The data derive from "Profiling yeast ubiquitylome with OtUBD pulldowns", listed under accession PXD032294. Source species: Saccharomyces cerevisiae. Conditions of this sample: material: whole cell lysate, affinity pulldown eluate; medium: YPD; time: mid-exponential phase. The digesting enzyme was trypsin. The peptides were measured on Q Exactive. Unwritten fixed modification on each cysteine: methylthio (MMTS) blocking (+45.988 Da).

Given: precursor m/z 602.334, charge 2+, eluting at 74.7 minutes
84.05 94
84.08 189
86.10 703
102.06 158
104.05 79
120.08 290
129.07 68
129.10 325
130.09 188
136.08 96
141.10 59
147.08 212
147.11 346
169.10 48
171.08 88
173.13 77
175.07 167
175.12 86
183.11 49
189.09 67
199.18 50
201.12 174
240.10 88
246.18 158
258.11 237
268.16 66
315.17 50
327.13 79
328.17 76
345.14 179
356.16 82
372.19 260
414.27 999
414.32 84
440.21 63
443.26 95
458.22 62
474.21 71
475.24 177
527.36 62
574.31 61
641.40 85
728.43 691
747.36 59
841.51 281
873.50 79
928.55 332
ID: SSTSLSNLPAVK (99%)
Mods: none
Monoisotopic mass: 1202.6507 Da
Intensity explained: 73%
Bond coverage: 9 of 11
Organism: Saccharomyces cerevisiae
Residues whose order the peaks leave open: P9-A10
Assignments: 84.08 = K-NH3 immonium, 86.10 = L/I immonium, 129.10 = y1-H2O, 130.09 = y1-NH3, 141.10 = int. PA-CO, 147.08 = a2, 147.11 = y1, 169.10 = int. PA, 171.08 = int. ST-H2O, 173.13 = int. SL-CO, 175.07 = b2, 183.11 = int. SL-H2O, 189.09 = int. ST, 201.12 = int. SL, 246.18 = y2, 258.11 = b3-H2O, 268.16 = int. PAV, 315.17 = int. LSN, 345.14 = b4-H2O, 414.27 = y4, 458.22 = b5-H2O, 527.36 = y5, 641.40 = y6, 728.43 = y7, 841.51 = y8, 928.55 = y9